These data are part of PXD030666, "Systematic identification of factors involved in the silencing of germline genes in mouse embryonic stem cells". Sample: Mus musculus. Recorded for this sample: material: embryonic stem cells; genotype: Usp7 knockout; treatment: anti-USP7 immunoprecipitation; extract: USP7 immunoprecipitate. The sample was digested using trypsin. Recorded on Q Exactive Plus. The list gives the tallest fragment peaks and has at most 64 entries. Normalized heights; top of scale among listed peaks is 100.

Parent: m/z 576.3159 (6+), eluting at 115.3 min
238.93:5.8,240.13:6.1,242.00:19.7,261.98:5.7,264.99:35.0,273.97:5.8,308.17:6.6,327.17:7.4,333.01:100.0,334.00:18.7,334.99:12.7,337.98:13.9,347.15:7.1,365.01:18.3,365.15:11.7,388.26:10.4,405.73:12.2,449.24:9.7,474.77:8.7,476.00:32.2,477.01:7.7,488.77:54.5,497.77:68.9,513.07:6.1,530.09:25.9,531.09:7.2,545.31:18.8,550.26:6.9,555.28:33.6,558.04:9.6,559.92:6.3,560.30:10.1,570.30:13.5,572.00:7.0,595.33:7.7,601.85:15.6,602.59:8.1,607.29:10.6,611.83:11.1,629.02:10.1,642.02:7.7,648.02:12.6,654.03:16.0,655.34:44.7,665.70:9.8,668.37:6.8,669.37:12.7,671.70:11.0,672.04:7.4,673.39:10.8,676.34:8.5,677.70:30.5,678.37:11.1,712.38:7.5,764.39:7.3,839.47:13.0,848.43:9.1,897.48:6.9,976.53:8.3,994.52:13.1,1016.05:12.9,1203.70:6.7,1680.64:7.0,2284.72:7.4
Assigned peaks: internal-LGH = 308.17, b3-H2O = 327.17, y3 = 388.26, y7^2 = 405.73, y8^2 = 449.24, b9^2 = 488.77, y9^2 = 497.77, b10^2 = 545.31, y10^2 = 555.28, y5 = 560.30, b5 = 570.30, b11^2 = 601.85, internal-PSHIGD = 607.29, y11^2 = 611.83, b19^3 = 654.03, y12^2 = 655.34, b6 = 669.37, y6 = 673.39, b20^3 = 677.70, b8 = 839.47, y8 = 897.48, b9 = 976.53, y9 = 994.52, b20^2 = 1016.05
Leading candidate: RTSPQVLGHILKPGTTESGALSLDPSHIGDLQK, confident
Modified residues: none; Elemental formula: C150H250N44O49; Calculated mass: 3451.8423 Da; Precursor error: +2.7 ppm; Explained intensity: 46%; Cleavages seen: 17 of 32; From protein: FMR1-interacting protein NUFIP2 (Nufip2, Q5F2E7); Location: 568-600; Order not fixed by the main ion series: R1-Q5, L7-G8, K12-G19, G29-D30, L31-K33